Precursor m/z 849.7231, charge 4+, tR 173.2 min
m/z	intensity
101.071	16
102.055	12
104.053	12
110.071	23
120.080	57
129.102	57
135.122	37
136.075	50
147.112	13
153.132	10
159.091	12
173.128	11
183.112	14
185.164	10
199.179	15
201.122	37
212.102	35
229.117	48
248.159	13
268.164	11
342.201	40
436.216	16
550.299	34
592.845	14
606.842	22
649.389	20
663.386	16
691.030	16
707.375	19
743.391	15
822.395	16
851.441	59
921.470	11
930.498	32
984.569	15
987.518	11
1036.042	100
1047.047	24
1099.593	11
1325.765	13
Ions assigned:
mz,ion
147.112,y1 +K
248.159,y2 +T
436.216,y4 +GM
707.375,y7 +TGI
822.395,y8 +D
921.470,y9 +V
930.498,y17 2+
987.518,y18 2+ +N
1036.042,y19 2+ +P
691.030,y19 3+
229.117,b2 +LD
743.391,b7
984.569,b9 +KI
1099.593,b10 +D
550.299,b10 2+
606.842,b11 2+ +I
1325.765,b12 +I
663.386,b12 2+
129.102,y1-H2O
201.122,a2
212.102,int PN
342.201,int IDI
101.071,Imm-Q
102.055,Imm-E
104.053,Imm-M
Putative IDs:
1. LDSGKELKIDIIPNPQERTLTLVDTGIGMTK [0.90]
Modified residues: none
Chemical formula: C148H255N39O49S
Precursor error: +7.4 ppm
Bonds covered: 14 of 30
Source protein: Heat shock protein HSP 90-beta (HSP90AB1, P08238)
Protein's organism: Homo sapiens
Observed mass: 3394.863 Da
Residues the ladder does not order: L1-D2, S3-L7, K8-I9, P15-L22, T25-I27, G28-M29

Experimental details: Sampled organism(s): Homo sapiens. Enzyme used for proteolysis: trypsin. Fragmentation = HCD.